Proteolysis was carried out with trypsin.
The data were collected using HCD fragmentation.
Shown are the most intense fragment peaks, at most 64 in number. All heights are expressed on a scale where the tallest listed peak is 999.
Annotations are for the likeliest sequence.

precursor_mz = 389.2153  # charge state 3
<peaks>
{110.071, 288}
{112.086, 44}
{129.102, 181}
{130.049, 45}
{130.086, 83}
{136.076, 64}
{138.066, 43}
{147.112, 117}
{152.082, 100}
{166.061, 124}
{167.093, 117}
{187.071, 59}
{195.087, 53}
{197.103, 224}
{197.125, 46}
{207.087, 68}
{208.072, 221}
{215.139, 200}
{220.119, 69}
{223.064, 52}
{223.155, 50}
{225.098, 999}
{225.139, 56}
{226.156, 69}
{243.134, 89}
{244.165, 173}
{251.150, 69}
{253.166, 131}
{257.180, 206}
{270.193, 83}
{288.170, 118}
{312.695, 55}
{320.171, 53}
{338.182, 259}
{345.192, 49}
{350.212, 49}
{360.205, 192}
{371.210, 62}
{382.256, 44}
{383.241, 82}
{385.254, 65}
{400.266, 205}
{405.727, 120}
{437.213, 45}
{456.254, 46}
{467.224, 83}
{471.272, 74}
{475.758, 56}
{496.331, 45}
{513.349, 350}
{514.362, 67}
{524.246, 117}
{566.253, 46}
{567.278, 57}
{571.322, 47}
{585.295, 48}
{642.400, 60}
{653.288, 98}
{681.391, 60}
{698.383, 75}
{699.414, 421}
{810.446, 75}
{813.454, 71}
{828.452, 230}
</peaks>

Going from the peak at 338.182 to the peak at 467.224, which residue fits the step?
That is a gap of 129.042, so it matches glutamate (E) (residue mass 129.043).

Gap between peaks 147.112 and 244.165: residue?
The gap comes to 97.053. The residue that fits is proline (P), residue mass 97.053.

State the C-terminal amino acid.
Lysine, written K.

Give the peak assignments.
147.112 (y1 +K), 244.165 (y2 +P), 400.266 (y3 +R), 513.349 (y4 +L), 257.180 (y4++), 699.414 (y6 +GE), 350.212 (y6++), 828.452 (y7 +E), 471.272 (y8++ +L), 360.205 (y9+++ +H), 225.098 (b2 +SH), 338.182 (b3 +L), 467.224 (b4 +E), 524.246 (b5 +G), 653.288 (b6 +E), 129.102 (y1-H2O), 130.086 (y1-NH3), 226.156 (y2-H2O), 382.256 (y3-H2O), 383.241 (y3-NH3), 312.695 (y5-H2O++), 810.446 (y7-H2O), 405.727 (y7-H2O++), 207.087 (b2-H2O), 320.171 (b3-H2O), 197.103 (a2), 187.071 (int. EG), 215.139 (int. LE-CO), 223.155 (int. HL-CO), 243.134 (int. LE), 251.150 (int. HL), 270.193 (int. LR), 437.213 (int. HLEG), 456.254 (int. GELR), 110.071 (immonium H), 112.086 (immonium R-NH3)

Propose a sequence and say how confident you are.
* SHLEGELRPK - secure, 99%